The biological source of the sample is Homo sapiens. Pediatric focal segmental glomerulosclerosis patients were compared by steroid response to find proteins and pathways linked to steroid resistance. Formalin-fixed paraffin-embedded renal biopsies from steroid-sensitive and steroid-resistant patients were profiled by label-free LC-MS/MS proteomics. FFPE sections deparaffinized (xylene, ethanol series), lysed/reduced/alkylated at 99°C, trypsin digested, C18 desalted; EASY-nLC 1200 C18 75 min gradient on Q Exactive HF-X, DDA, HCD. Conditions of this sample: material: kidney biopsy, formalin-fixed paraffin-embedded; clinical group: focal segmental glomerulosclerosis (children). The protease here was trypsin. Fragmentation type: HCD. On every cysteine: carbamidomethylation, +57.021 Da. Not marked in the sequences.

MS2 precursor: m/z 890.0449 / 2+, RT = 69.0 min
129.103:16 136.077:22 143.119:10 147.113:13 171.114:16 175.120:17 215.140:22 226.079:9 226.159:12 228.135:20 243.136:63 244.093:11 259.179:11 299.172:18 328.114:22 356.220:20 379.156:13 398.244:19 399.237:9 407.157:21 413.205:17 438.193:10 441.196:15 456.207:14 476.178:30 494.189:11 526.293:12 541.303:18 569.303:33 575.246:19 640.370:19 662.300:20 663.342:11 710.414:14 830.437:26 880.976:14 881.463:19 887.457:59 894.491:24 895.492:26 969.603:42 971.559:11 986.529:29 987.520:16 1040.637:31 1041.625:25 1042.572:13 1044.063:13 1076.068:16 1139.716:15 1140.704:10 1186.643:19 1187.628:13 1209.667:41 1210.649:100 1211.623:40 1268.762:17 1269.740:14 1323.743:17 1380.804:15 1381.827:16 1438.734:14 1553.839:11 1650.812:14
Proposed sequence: VAAK[+27.9949]LEVAPISDIIAIK (weak)
Measured neutral mass: 1778.075 Da
Peak annotations:
m/z 129.103: y1-H2O
m/z 143.119: a2
m/z 147.113: y1
m/z 171.114: b2
m/z 398.244: b4
m/z 640.370: b6
m/z 969.603: y9
m/z 1040.637: y10
m/z 1139.716: y11
m/z 1268.762: y12
m/z 1381.827: y13